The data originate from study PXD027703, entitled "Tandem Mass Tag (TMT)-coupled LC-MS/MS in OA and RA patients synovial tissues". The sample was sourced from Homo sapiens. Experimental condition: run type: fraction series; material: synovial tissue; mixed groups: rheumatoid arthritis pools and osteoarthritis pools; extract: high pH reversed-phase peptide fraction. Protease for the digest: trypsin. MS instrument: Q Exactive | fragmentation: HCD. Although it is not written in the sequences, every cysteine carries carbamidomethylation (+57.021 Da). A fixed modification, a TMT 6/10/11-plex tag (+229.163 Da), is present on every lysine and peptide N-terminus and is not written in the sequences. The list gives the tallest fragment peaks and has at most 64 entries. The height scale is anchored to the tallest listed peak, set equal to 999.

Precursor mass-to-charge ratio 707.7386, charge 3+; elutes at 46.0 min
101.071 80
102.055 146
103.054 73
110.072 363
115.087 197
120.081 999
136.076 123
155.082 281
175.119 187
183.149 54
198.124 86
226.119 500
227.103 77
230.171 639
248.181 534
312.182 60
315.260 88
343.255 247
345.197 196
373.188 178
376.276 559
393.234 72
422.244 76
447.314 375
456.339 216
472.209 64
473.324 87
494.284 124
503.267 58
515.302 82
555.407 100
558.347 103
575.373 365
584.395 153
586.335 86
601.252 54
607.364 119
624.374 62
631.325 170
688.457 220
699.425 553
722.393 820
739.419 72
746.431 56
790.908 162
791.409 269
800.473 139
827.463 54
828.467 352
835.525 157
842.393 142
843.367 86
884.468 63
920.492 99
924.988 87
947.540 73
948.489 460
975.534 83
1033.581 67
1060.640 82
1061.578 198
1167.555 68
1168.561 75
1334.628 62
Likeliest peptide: YTIDPELPQFIQAK (confident)
Explained intensity: 48%; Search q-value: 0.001; Species: Homo sapiens; Precursor neutral mass: 2120.194 Da; Order not fixed by the main ion series: P5-E6, P8-Q9
What each peak is:
imm. Q 101.071
imm. E 102.055
imm. F 120.081
imm. Y 136.076
whole tag 230.171
int. PQF 373.188
y1 376.276
b1 393.234
y2 447.314
b2 494.284
y3-NH3 558.347
y3 575.373
b3 607.364
y4 688.457
b4 722.393
y5 835.525
a6 920.492
b6 948.489
a7 1033.581
y7 1060.640
b7 1061.578